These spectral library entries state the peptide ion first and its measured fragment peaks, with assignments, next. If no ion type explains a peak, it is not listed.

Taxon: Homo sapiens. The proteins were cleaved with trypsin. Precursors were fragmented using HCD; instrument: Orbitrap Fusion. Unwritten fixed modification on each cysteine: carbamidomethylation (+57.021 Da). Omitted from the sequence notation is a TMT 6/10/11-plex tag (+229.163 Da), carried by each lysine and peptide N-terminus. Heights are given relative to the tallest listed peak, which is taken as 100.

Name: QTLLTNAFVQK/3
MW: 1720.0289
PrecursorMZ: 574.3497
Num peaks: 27
120.080 100 imm(F)
158.092 7 int(NA-28)
186.086 6 int(NA)
197.128 7 int(TL-18)
198.087 4 int(TN-18)
215.138 4 int(TL)
216.098 12 int(TN)
230.169 49 whole tag
244.158 8 y2-17^2
287.134 4 int(TNA)
358.228 11 b1
376.274 69 y1
441.265 4 b2-18
459.275 29 b2
487.307 23 y2-17
504.333 80 y2
544.362 5 a3
554.347 6 b3-18
572.359 68 b3
603.400 47 y3
685.443 47 b4
750.467 13 y4
768.478 22 b5-18
786.488 22 b5
882.517 6 b6-18
900.532 22 b6
971.570 21 b7
Estimated confidence: 0.99

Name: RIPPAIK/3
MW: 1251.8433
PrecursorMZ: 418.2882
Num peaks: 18
193.639 17 b1^2
230.170 62 whole tag
290.195 4 b3-17^2
298.709 5 b3^2
329.234 8 y4^2
369.245 8 y5-17^2
376.275 100 y1
377.752 8 y5^2
382.753 7 b5^2
386.268 12 b1
482.328 29 b2-17
489.360 16 y2
560.398 14 y3
657.447 16 y4
736.508 4 a5
747.473 4 b5-17
754.504 5 y5
764.500 5 b5
Estimated confidence: 0.99

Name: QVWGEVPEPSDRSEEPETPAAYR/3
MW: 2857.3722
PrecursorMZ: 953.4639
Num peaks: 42
136.075 14 imm(Y)
158.092 11 y1-17
169.096 7 int(PA)
175.118 58 y1
199.107 10 int(TP)
227.102 14 int(PE)
230.169 60 whole tag
240.133 12 int(PAA)
321.154 11 y2-17
330.233 36 a1
338.182 7 y2
358.227 100 b1
373.148 13 int(WGE)
392.189 8 y3-17
429.300 16 a2
457.296 62 b2
472.217 6 int(VWGE)
560.280 11 y5-17
577.307 21 y5
615.382 9 a3
643.377 21 b3
678.357 28 y6
700.398 15 b4
703.336 42 y12^2
801.441 11 a5
829.438 78 b5
852.893 65 y15^2
900.516 10 a6
904.450 62 y8
913.447 7 b14^2
928.506 48 b6
965.937 21 y17^2
977.974 11 b15^2
1015.474 19 y18^2
1033.492 19 y9
1108.515 20 y20^2
1154.601 21 b8
1162.535 7 y10
1201.545 24 y21^2
1249.566 17 y11
1687.757 11 y15-17
1913.849 11 y17-17
Estimated confidence: 0.99

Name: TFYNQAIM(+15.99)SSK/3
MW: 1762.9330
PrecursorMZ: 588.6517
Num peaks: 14
136.075 55 imm(Y)
230.169 100 whole tag
331.216 14 b1
376.275 74 y1
463.305 19 y2
478.286 49 b2
550.335 27 y3
633.375 34 y4-64
641.346 33 b3
697.370 10 y4
755.394 25 b4
855.454 7 a5
883.454 15 b5
954.480 15 b6
Estimated confidence: 0.99

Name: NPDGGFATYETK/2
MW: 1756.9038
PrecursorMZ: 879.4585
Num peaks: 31
120.080 3 imm(F)
213.086 3 int(PD)
230.170 100 whole tag
316.217 29 a1
327.130 2 int(PDGG)
344.212 78 b1
376.275 25 y1
441.265 7 b2
474.195 4 int(PDGGF)
477.322 29 y2
556.291 32 b3
588.351 3 y3-18
606.365 15 y3
613.313 4 b4
670.331 9 b5
707.853 3 y11^2
769.429 17 y4
789.402 7 a6
817.401 9 b6
870.471 20 y5
870.942 8 p-17^2
888.441 9 b7
941.511 12 y6
971.468 3 b8-18
989.488 7 b8
1134.541 3 b9-18
1184.606 3 y9-18
1202.621 28 y9
1317.651 6 y10
1396.695 5 y11-18
1414.705 28 y11
Estimated confidence: 0.99